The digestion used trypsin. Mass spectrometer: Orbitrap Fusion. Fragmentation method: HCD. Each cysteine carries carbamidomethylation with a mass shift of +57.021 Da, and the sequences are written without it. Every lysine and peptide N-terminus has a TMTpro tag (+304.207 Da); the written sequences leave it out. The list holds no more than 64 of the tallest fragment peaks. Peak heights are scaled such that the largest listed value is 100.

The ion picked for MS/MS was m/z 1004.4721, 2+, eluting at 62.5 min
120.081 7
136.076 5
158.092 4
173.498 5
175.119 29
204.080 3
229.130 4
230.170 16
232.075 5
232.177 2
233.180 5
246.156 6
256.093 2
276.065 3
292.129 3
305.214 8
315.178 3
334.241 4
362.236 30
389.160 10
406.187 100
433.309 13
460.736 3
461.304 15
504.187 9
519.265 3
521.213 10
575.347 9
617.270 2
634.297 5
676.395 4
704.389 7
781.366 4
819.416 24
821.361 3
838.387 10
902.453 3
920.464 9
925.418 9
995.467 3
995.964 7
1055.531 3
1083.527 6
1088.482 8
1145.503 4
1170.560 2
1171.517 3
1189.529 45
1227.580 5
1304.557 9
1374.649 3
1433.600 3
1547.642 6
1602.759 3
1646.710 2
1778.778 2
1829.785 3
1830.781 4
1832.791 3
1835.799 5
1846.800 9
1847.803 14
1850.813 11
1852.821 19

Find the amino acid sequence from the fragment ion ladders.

Since the precursor at m/z 1004.4721 has charge 2+, its neutral mass is 2006.930 Da.

y ladder, read from the C-terminal end, beginning with water plus a proton (19.018):
y1 175.119: +156.101 = R
y2 246.156: +71.037 = A
y3 406.187: +160.031 = C(+57.02)
y4 521.213: +115.026 = D
y5 634.297: +113.084 = L/I
y6 781.366: +147.069 = F
y7 838.387: +57.021 = G
y8 925.418: +87.031 = S
y9 1088.482: +163.064 = Y
y10 1189.529: +101.047 = T
y11 1304.557: +115.028 = D
y12 1433.600: +129.043 = E
y13 1547.642: +114.042 = N
y14 1646.710: +99.068 = V
Delta mass, final y ion to intact peptide (MH+): 361.23 = G with the terminal +304.21

b series read N-terminus first; origin at a proton (1.007):
b1 362.236: +361.229 = G with the terminal +304.21
b2 461.304: +99.068 = V
b3 575.347: +114.043 = N
b4 704.389: +129.042 = E
b5 819.416: +115.027 = D
b6 920.464: +101.048 = T
b7 1083.527: +163.063 = Y
b8 1170.560: +87.033 = S
b9 1227.580: +57.020 = G
b10 1374.649: +147.069 = F
b12 1602.759: +228.110 = possibly D + L/I, or E + V, or M + P
Remainder from the last b ion to MH+ minus water: 387.17 = a gap, left open

The matching sequence is GVNEDTYSGFLDCAR, which has a calculated mass of 2006.933 Da. The masses do not tell L from I, so that choice is not read from the ladders.

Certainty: 99%
Annotation: 120.081 -> immonium F; 136.076 -> immonium Y; 158.092 -> y1-NH3; 175.119 -> y1; 204.080 -> int. CA-CO; 229.130 -> y2-NH3; 232.075 -> int. CA; 246.156 -> y2; 276.065 -> int. DC; 292.129 -> int. SGF; 305.214 -> tag ion; 334.241 -> a1; 362.236 -> b1; 389.160 -> y3-NH3; 406.187 -> y3; 433.309 -> a2; 461.304 -> b2; 504.187 -> y4-NH3; 521.213 -> y4; 575.347 -> b3; 617.270 -> y5-NH3; 634.297 -> y5; 676.395 -> a4; 704.389 -> b4; 781.366 -> y6; 819.416 -> b5; 821.361 -> y7-NH3; 838.387 -> y7; 902.453 -> b6-H2O; 920.464 -> b6; 925.418 -> y8; 995.467 -> p-H2O(2+); 995.964 -> p-NH3(2+); 1055.531 -> a7; 1083.527 -> b7; 1088.482 -> y9; 1170.560 -> b8; 1171.517 -> y10-H2O; 1189.529 -> y10; 1227.580 -> b9; 1304.557 -> y11; 1374.649 -> b10; 1433.600 -> y12; 1547.642 -> y13; 1602.759 -> b12; 1646.710 -> y14